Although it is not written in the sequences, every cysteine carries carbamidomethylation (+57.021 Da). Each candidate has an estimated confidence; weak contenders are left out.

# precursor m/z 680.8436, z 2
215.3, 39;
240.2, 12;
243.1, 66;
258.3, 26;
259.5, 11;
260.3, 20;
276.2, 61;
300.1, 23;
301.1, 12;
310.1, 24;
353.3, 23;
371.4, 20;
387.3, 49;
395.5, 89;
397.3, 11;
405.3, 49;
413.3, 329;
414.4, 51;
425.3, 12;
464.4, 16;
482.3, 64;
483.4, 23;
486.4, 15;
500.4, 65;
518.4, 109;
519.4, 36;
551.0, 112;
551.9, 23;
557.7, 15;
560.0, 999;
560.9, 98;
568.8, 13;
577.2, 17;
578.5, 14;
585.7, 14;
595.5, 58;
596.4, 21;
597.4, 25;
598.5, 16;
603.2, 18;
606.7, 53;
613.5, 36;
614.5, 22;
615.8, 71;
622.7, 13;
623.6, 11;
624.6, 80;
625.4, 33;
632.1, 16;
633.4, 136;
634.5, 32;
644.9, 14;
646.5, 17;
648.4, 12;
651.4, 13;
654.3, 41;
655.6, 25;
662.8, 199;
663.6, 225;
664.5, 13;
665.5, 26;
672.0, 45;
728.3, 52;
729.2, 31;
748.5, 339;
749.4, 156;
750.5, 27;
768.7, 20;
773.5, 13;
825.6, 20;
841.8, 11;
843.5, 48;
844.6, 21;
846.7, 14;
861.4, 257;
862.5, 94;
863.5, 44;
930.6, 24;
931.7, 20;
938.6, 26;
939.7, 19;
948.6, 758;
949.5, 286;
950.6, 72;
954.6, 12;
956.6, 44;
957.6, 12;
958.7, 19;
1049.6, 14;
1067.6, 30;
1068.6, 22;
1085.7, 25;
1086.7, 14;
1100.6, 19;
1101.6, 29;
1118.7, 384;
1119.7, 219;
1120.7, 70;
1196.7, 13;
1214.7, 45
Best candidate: LEK[+42.0106]SIDDLEEK
Match probability: 90%
Modifications: acetylation on K3 | Chemical formula: C58H97N13O24 | Precursor error: -3.2 ppm | Matched intensity: 72% | Backbone bonds with an ion: 9 of 10 | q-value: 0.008
Assigned peaks: {"y2": 276.2, "y3": 405.3, "y4": 518.4, "y5": 633.4, "y6": 748.5, "y7": 861.4, "y8": 948.6, "y9": 1118.7, "y9^2+": 560.0, "b2": 243.1, "b3": 413.3, "b5": 613.5, "b8": 956.6, "b9": 1085.7, "b10": 1214.7, "y2-18": 258.3, "y3-18": 387.3, "y8-18": 930.6, "y9-17": 1101.6, "y9-18^2+": 551.0, "b3-18": 395.5, "b4-18": 482.3, "b5-18": 595.5, "b7-18": 825.6, "b8-18": 938.6, "b9-18": 1067.6, "a2": 215.3, "prec-18^2+": 672.0, "b3 isotope": 414.4, "y4 isotope": 519.4, "y5 isotope": 634.5, "y6 isotope": 749.4, "y7 isotope": 862.5, "b8-18 isotope": 939.7, "y8 isotope": 949.5, "b8 isotope": 957.6, "b9 isotope": 1086.7, "y9 isotope": 1119.7}

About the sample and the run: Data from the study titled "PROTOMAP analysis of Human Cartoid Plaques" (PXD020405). In terms of species, the sample is from Homo sapiens. Recorded for this sample: material: carotid atherosclerotic plaque tissue; clinical group: carotid atherosclerosis; method: SDS-PAGE in-gel tryptic digest, label-free LC-MS/MS; fraction: gel band 14. Digestion of the proteins employed trypsin. Fragmentation was done with CID. Fragment tolerance: 0.5 m/z.